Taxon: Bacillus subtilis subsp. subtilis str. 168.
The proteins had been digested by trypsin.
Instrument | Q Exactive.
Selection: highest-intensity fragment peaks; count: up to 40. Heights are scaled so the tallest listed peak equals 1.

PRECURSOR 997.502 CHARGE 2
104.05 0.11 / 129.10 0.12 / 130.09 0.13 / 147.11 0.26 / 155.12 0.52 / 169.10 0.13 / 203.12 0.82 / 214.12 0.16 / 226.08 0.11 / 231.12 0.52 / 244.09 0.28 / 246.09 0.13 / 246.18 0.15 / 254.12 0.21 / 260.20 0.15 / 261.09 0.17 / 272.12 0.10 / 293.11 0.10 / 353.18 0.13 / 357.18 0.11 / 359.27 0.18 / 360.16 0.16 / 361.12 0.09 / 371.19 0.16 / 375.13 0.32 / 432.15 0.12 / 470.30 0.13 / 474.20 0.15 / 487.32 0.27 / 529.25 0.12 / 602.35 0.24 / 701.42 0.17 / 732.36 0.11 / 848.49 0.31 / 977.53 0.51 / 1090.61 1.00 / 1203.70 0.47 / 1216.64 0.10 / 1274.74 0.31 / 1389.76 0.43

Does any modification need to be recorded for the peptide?
No modification to report.

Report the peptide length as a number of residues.
Peptide length = 17 residues.

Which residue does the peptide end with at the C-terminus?
Lysine, i.e. K.

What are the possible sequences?
VMENMDAIIEFVDQLVK (99%)

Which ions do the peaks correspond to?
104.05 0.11 imm M / 129.10 0.12 y(1)-H2O / 130.09 0.13 y(1)-NH3 / 147.11 0.26 y(1) / 155.12 0.52 ? / 169.10 0.13 ? / 203.12 0.82 a(2) / 214.12 0.16 ? / 226.08 0.11 internal-EN-H2O / 231.12 0.52 b(2) / 244.09 0.28 internal-EN / 246.09 0.13 internal-NM / 246.18 0.15 y(2) / 254.12 0.21 ? / 260.20 0.15 ? / 261.09 0.17 internal-ME / 272.12 0.10 ? / 293.11 0.10 ? / 353.18 0.13 ? / 357.18 0.11 internal-DQL / 359.27 0.18 y(3) / 360.16 0.16 b(3) / 361.12 0.09 internal-NMD / 371.19 0.16 ? / 375.13 0.32 internal-MEN / 432.15 0.12 internal-NMDA / 470.30 0.13 y(4)-NH3 / 474.20 0.15 b(4) / 487.32 0.27 y(4) / 529.25 0.12 ? / 602.35 0.24 y(5) / 701.42 0.17 y(6) / 732.36 0.11 ? / 848.49 0.31 y(7) / 977.53 0.51 y(8) / 1090.61 1.00 y(9) / 1203.70 0.47 y(10) / 1216.64 0.10 ? / 1274.74 0.31 y(11) / 1389.76 0.43 y(12)